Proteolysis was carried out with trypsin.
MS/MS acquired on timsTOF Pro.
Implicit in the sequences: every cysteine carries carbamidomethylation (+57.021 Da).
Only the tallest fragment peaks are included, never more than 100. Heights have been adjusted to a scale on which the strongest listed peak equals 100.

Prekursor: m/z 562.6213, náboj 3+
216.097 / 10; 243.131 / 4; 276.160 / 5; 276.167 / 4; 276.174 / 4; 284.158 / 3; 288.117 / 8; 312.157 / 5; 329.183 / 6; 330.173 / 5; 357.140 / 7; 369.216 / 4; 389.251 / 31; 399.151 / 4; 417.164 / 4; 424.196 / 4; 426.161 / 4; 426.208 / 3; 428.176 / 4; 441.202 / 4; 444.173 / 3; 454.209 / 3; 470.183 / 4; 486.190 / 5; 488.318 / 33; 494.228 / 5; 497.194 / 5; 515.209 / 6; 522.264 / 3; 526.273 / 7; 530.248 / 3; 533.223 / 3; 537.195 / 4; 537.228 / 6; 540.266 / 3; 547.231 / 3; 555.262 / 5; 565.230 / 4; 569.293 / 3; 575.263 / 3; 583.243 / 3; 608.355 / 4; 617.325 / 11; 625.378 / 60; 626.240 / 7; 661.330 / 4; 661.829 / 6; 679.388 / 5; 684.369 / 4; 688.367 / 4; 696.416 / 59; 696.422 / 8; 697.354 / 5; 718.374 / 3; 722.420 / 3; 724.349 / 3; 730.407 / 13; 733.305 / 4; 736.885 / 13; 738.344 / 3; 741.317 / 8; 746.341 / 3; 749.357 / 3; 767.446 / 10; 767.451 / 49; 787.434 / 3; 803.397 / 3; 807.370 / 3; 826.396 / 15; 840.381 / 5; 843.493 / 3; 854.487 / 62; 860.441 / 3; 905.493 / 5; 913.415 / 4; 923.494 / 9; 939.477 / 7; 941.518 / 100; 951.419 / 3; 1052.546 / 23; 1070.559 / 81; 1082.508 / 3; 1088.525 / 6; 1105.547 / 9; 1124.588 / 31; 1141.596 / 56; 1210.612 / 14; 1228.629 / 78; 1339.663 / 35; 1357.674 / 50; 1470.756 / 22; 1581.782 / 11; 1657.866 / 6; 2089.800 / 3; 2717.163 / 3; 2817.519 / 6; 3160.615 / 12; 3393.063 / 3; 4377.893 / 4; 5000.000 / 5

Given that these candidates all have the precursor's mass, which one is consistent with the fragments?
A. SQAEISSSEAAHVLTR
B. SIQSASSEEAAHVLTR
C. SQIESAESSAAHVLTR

C - SQIESAESSAAHVLTR.

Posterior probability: 99%
Ion assignments:
ion	m/z
y9	941.518
y10	1070.559
y12	1228.629
y8	854.487
y5	625.378
y6	696.416
y11	1141.596
y13	1357.674
y7	767.451
y13-H2O	1339.663
y4	488.318
y3	389.251
y10-H2O	1052.546
y14	1470.756
y12-H2O	1210.612
y15-NH3	1581.782
b2	216.097
ESA internal	288.117
b3	329.183
b3-NH3	312.157
y6-NH3	679.388
ESAE internal	417.164
b4-NH3	441.202
y2	276.167
y5-NH3	608.355